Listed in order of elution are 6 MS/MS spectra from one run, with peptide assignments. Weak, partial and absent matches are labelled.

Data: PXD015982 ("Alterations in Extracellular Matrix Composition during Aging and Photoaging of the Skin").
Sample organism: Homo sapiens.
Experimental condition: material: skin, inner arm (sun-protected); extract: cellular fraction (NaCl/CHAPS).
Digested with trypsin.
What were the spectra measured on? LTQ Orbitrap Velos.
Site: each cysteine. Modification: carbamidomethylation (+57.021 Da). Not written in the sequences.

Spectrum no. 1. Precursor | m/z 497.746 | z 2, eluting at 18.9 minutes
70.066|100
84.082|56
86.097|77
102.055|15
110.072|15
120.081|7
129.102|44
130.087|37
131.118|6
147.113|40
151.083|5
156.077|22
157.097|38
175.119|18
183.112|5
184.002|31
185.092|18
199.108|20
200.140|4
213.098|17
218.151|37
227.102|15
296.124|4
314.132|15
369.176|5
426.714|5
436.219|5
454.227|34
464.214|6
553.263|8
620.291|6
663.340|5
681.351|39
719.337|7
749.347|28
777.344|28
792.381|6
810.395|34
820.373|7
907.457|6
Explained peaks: 147.113 (y(1)) | 218.151 (y(2)) | 369.176 (y(3)) | 681.351 (y(6)) | 810.395 (y(7)) | 907.457 (y(8)) | 454.227 (y(8)(2+)) | 185.092 (b(2)) | 314.132 (b(3)) | 777.344 (b(7)) | 129.102 (y(1)-18) | 130.087 (y(1)-17) | 200.140 (y(2)-18) | 663.340 (y(6)-18) | 792.381 (y(7)-18) | 296.124 (b(3)-18) | 157.097 (a(2)) | 749.347 (a(7)) | 199.108 (PE-28 internal) | 227.102 (PE internal) | 464.214 (LQAE(na) internal) | 70.066 (imm. P) | 84.082 (imm. K-17) | 86.097 (imm. L/I) | 102.055 (imm. E)
Hits: {"SPELQAEAK with a sodium ion in place of a proton (+21.982 Da); the site is not settled": "90%"}
Protein's organism: Homo sapiens

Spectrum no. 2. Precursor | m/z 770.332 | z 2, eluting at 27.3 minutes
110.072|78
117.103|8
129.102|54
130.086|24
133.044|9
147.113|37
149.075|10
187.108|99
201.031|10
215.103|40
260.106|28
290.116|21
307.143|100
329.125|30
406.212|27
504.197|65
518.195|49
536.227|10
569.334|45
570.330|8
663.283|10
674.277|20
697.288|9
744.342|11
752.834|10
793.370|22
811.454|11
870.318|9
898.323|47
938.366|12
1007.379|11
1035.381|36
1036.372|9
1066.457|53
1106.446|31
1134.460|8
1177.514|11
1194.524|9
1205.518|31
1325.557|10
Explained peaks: 147.113 (y(1)) | 307.143 (y(2)) | 406.212 (y(3)) | 793.370 (y(6)) | 1066.457 (y(9)) | 1194.524 (y(10)) | 1325.557 (y(11)) | 663.283 (y(11)(2+)) | 215.103 (b(2)) | 898.323 (b(8)) | 1035.381 (b(9)) | 518.195 (b(9)(2+)) | 1134.460 (b(10)) | 129.102 (y(1)-18) | 130.086 (y(1)-17) | 290.116 (y(2)-17) | 187.108 (a(2)) | 260.106 (MQ internal) | 110.072 (imm. H) | 133.044 (imm. C(cam))
Hits: {"DVMQGTDEHVVCK plus a sodium ion in place of a proton (+21.982 Da), site not determined": "90%"}
Protein's organism: Homo sapiens

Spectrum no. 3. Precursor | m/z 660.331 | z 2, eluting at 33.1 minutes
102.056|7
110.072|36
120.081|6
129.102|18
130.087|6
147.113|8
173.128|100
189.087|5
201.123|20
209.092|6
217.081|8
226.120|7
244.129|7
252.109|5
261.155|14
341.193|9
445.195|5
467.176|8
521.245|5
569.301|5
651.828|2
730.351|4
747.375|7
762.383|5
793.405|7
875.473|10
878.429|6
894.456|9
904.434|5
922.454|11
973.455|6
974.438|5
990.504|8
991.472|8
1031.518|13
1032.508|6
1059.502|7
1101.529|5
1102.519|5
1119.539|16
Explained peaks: nothing assigned
Hits: unassigned

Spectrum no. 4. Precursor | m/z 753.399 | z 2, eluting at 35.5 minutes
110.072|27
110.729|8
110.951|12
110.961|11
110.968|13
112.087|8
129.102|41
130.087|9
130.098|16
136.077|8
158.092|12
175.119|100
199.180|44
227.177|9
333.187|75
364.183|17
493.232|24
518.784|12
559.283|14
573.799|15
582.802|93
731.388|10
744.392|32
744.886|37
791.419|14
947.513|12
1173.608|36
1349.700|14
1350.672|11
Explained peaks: 175.119 (y(1)) | 333.187 (y(3)) | 559.283 (y(5)) | 227.177 (b(2)) | 364.183 (b(3)) | 493.232 (b(4)) | 947.513 (b(8)) | 1173.608 (b(10)) | 158.092 (y(1)-17) | 199.180 (a(2)) | 744.392 (prec-18(2+)) | 744.886 (prec-17(2+)) | 112.087 (imm. R-17)
Hits: {"IIDELNVKPEGTR with a sodium ion in place of a proton (+21.982 Da) (unlocalised)": "90%"}
Protein's organism: Homo sapiens

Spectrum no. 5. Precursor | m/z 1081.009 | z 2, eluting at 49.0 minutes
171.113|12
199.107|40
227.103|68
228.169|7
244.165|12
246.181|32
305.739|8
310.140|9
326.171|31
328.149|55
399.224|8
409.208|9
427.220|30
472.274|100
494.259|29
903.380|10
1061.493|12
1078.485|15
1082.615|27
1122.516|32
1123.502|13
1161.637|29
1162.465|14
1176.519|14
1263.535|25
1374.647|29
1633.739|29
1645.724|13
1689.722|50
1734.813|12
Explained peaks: 246.181 (y(2)) | 472.274 (y(4)) | 1061.493 (y(9)) | 1176.519 (y(10)) | 1374.647 (y(12)) | 1633.739 (y(14)) | 1734.813 (y(15)) | 199.107 (b(2)) | 328.149 (b(3)) | 427.220 (b(4)) | 1689.722 (b(15)) | 228.169 (y(2)-18) | 310.140 (b(3)-18) | 409.208 (b(4)-18) | 171.113 (a(2)) | 399.224 (a(4)) | 227.103 (PE internal) | 326.171 (PEV internal)
Hits: {"TPEVTCVVVDVSHEDPEVK with a sodium ion in place of a proton (+21.982 Da) (unlocalised)": "90%"}

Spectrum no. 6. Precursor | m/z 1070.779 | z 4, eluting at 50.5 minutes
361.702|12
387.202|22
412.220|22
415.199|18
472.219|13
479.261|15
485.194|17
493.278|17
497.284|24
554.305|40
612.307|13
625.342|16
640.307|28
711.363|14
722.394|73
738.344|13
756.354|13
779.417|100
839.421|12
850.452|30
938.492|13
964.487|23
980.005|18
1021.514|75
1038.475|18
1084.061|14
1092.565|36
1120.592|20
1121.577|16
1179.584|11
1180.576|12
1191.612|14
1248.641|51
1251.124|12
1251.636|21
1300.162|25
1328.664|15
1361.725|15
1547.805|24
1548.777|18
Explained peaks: nothing assigned
Hits: none found